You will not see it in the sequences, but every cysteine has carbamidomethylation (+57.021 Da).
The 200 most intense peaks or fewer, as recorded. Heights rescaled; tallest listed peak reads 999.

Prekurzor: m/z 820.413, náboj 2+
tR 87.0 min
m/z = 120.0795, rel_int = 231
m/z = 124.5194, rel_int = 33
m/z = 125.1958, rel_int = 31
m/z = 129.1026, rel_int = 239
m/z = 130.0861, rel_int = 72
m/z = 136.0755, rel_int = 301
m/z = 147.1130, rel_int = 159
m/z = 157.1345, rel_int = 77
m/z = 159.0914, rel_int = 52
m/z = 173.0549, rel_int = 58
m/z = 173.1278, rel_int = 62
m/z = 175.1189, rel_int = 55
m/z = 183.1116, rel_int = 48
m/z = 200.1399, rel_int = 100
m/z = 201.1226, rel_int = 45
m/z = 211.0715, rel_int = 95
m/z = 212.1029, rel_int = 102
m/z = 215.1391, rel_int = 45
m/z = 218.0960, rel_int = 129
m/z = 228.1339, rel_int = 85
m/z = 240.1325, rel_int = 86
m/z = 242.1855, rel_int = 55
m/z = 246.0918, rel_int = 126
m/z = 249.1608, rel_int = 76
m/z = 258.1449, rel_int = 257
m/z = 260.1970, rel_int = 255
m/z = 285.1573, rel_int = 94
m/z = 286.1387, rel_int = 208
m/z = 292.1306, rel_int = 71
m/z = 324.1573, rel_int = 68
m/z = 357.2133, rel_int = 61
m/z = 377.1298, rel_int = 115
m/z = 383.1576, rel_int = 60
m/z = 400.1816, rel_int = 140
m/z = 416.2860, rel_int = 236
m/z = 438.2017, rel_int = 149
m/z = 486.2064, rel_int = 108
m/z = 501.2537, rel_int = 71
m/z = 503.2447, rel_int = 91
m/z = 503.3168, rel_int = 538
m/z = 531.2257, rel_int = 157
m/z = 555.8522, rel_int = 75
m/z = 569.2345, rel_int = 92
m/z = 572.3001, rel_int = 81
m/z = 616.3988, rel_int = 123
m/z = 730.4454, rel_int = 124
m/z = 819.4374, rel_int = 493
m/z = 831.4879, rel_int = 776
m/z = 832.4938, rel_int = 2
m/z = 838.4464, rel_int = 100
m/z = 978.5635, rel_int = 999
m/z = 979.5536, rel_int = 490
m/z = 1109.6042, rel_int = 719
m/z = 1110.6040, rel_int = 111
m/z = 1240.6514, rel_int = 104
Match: DGINMMFTNISGVIK
Certainty: secure, 99%
Modifications: none | Theoretical neutral mass: 1638.8109 Da | Intensity explained: 70% | Bonds covered: 12 of 14 | Protein's organism: Plasmodium falciparum
Matched peaks: y1 (147.1130), y2 (260.1970), y4 (416.2860), y5 (503.3168), y6 (616.3988), y7 (730.4454), y8 (831.4879), y9 (978.5635), y10 (1109.6042), y11 (1240.6514), b2 (173.0549), b3 (286.1387), b4 (400.1816), b5 (531.2257), y1-18 (129.1026), y1-17 (130.0861), y2-18 (242.1855), y7-17(2+) (357.2133), b4-17 (383.1576), a3 (258.1449), internal-IS-28 (173.1278), internal-IS-18 (183.1116), internal-IN-28 (200.1399), internal-IS (201.1226), internal-NM-28 (218.0960), internal-IN (228.1339), internal-NM (246.0918), internal-GIN (285.1573), internal-NMM (377.1298), immonium F (120.0795), y8+i (832.4938), y10+i (1110.6040)

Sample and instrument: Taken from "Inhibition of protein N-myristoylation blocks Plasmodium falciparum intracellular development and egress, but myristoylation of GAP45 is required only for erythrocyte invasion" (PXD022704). Material from Plasmodium falciparum 3D7 was analysed. Recorded for this sample: strain: 3D7; material: schizont-stage parasites (saponin-lysed infected erythrocytes); treatment: vehicle (DMSO); time: 11 hours labelling, 34 to 45 hours post-invasion; medium: RPMI 1640 with Albumax II; extract: YnMyr-labelled proteins, neutravidin enriched. The peptides result from digestion with trypsin. MS instrument: Q Exactive.